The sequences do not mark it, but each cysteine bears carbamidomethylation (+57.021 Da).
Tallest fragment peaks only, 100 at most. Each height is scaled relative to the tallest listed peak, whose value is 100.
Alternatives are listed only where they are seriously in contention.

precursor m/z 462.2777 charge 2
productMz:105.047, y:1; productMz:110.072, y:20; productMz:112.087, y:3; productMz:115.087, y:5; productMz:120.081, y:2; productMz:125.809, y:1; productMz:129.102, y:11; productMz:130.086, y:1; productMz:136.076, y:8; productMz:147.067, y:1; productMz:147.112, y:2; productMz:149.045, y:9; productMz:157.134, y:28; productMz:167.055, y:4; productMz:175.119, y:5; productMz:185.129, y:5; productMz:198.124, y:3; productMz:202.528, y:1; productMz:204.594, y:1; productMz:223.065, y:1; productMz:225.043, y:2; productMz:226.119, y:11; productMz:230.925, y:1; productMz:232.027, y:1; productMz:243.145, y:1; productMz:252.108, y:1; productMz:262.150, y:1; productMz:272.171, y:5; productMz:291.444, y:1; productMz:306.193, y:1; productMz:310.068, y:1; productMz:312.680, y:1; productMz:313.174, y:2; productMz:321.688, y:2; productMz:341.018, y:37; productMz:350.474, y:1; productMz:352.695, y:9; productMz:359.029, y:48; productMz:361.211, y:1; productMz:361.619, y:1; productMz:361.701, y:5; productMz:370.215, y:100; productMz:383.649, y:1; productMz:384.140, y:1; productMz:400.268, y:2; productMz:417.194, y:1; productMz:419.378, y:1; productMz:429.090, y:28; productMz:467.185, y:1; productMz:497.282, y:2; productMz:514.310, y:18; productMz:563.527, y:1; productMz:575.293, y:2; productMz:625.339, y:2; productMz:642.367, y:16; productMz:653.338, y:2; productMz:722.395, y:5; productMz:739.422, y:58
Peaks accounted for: 175.12 -> y1 +R, 272.17 -> y2 +P, 400.27 -> y3 +K, 514.31 -> y4 +N, 642.37 -> y5 +Q, 321.69 -> y5^2, 739.42 -> y6 +P, 370.22 -> y6^2, 185.13 -> b2 +AL, 497.28 -> y4-17, 625.34 -> y5-17, 313.17 -> y5-17^2, 722.40 -> y6-17, 361.70 -> y6-17^2, 157.13 -> a2, 198.12 -> PQ-28 internal, 226.12 -> PQ internal, 243.15 -> NK internal, 112.09 -> Imm-R-17
First choice: ALPQNKPR - 99%
Modified residues: none; Molecular formula: C40H70N14O11; Calculated monoisotopic mass: 922.5348 Da; Error: +6.5 ppm; Explained intensity: 56%; Protein's organism: Homo sapiens; Order not fixed by the main ion series: A1-L2

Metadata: The sample under study is from Homo sapiens. Recorded for this sample: fraction: 04. Proteolytic enzyme: trypsin. The spectra were recorded with HCD fragmentation.